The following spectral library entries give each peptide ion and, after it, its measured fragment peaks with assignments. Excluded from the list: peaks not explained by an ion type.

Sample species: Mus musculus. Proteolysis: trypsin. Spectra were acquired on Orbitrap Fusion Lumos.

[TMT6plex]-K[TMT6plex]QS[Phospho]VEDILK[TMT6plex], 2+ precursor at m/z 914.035
102.055	2	imm. E
230.170	20	intact tag
376.276	8	y1
489.360	4	y2
559.433	1	a1
564.326	1	b6-H3PO4 2+
587.428	5	b1
602.444	7	y3
715.487	3	b2
717.470	2	y4
784.507	3	b3-H3PO4
846.512	1	y5
865.044	100	precursor-H3PO4 2+
945.580	2	y6
1014.602	2	y7-H3PO4
1127.643	5	b6-H3PO4
1142.658	1	y8-H3PO4
1240.726	1	b7-H3PO4
1353.810	2	b8-H3PO4
Reliability: 99%